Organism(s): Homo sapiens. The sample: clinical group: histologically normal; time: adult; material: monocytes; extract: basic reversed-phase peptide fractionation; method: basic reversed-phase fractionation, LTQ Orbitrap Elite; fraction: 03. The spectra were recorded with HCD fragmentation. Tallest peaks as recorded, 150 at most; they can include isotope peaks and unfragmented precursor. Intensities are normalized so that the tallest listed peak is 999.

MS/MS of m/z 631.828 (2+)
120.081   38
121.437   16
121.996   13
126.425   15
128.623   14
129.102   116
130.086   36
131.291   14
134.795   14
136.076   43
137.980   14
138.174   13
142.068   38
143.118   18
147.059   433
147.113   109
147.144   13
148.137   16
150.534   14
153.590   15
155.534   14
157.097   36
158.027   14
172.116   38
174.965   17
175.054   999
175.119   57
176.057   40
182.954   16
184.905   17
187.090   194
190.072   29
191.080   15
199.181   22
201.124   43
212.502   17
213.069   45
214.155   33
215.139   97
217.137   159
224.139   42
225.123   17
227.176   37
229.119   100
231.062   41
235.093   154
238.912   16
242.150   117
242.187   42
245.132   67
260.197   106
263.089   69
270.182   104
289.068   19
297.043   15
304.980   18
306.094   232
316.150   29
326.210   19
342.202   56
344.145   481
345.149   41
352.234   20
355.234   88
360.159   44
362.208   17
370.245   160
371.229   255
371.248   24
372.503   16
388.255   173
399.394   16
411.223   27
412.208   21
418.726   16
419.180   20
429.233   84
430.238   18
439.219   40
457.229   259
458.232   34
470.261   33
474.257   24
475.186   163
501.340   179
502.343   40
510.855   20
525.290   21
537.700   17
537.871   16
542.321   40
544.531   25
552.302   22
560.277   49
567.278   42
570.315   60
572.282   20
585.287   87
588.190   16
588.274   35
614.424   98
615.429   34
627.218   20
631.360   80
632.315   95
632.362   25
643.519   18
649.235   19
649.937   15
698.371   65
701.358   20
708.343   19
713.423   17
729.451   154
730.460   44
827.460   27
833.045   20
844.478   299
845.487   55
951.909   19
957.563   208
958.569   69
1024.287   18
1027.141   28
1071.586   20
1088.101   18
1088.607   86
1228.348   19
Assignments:
ion	m/z
y1-H2O	129.102
y1-NH3	130.086
a1	147.059
y1	147.113
b1	175.054
b1 isotope	176.057
LL-CO internal	199.181
LD-CO internal	201.124
LQ-CO internal	214.155
ML-CO internal	217.137
LL internal	227.176
LD internal	229.119
DD internal	231.062
LQ internal	242.150
y2-H2O	242.187
ML internal	245.132
y2	260.197
b2	306.094
DLL internal	342.202
LDD internal	344.145
LDD internal isotope	345.149
LLQ internal	355.234
MLD internal	360.159
y3-H2O	370.245
y3-NH3	371.229
y3-H2O isotope	371.248
y3	388.255
b3	419.180
LDDL internal	457.229
LDDL internal isotope	458.232
DLLQ internal	470.261
MLDD internal	475.186
y4	501.340
y4 isotope	502.343
y5	614.424
y5 isotope	615.429
b5	649.235
y6	729.451
y6 isotope	730.460
y7	844.478
y7 isotope	845.487
y8	957.563
y8 isotope	958.569
y9-NH3	1071.586
y9	1088.607
Candidates, best first:
  (+43.01)-MMLDDLLQLK	confident
PTMs: carbamylation on the N-terminus
Calculated mass: 1261.6410 Da
Matched intensity: 68%
Protein's organism: Homo sapiens
Precursor neutral mass: 1261.641 Da
Residues whose order the peaks leave open: none